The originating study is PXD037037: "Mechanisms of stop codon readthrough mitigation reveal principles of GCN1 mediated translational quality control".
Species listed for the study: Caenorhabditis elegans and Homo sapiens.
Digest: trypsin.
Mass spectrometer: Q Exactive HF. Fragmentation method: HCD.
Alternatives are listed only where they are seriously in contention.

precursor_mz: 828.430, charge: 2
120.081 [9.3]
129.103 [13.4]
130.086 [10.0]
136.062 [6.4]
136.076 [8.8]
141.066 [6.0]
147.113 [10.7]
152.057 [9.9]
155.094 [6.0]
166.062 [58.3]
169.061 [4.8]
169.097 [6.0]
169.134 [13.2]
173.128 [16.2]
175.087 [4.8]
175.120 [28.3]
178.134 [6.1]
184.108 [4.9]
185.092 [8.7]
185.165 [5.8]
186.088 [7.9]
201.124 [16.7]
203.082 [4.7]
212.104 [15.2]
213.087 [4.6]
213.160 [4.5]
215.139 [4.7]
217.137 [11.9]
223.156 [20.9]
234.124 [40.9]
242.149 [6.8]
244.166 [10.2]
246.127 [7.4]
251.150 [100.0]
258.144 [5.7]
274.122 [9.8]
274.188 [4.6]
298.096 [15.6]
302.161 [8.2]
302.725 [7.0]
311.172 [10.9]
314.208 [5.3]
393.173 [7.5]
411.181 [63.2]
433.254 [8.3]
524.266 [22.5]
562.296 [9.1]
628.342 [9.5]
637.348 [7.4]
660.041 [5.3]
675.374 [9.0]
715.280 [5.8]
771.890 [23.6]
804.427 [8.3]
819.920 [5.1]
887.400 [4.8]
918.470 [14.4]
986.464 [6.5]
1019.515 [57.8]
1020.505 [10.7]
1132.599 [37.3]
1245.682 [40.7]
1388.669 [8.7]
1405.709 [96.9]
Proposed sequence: IHC(cam)LITNEISNSVR
Reliability: high
Other candidates: none close
PTMs: carbamidomethylation on C3
Elemental formula: C69H118N22O23S
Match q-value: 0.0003
Species: Caenorhabditis elegans
Measured neutral mass: 1654.845 Da
Residues whose order the peaks leave open: S10-S12
Assignments: 173.128 = int(IS-CO), 175.120 = y1, 201.124 = int(IS), 215.139 = int(IT), 223.156 = a2, 246.127 = int(C(cam)L-CO), 251.150 = b2, 274.122 = int(C(cam)L), 274.188 = y2, 298.096 = int(HC(cam)), 393.173 = b3-H2O, 411.181 = b3, 524.266 = b4, 562.296 = y5, 637.348 = b5, 675.374 = y6, 771.890 = y13++, 804.427 = y7, 819.920 = precursor-NH3++, 918.470 = y8, 1019.515 = y9, 1132.599 = y10, 1245.682 = y11, 1405.709 = y12